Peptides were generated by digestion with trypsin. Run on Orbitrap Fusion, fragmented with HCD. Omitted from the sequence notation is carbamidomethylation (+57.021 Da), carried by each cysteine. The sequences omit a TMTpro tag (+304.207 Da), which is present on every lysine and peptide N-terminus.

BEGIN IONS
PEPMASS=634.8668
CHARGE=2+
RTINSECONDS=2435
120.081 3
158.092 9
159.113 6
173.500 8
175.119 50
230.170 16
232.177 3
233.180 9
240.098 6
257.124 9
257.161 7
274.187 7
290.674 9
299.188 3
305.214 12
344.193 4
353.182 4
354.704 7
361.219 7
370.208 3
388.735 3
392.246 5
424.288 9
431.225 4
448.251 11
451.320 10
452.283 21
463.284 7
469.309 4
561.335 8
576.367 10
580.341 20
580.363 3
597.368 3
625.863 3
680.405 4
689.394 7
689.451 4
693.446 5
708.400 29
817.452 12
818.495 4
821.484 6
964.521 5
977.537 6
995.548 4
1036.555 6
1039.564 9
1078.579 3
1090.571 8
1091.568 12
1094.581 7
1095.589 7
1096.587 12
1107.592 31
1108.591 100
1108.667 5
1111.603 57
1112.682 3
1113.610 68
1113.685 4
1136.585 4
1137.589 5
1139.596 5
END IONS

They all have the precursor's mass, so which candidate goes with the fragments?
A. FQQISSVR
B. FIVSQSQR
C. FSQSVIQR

The answer is A, FQQISSVR. b and y ions with a match: 12 for A, 3 for B and 3 for C.

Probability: 99%
Fragment matches:
immonium F 120.081
y1-NH3 158.092
y1 175.119
y2-NH3 257.161
y2 274.187
cleaved tag 305.214
y3-NH3 344.193
y3 361.219
internal QQI 370.208
a1 424.288
y4-NH3 431.225
y4 448.251
b1 452.283
y5 561.335
b2 580.341
precursor-H2O++ 625.863
a3 680.405
y6 689.394
b3 708.400
y7 817.452
b4 821.484
b6-H2O 977.537
b6 995.548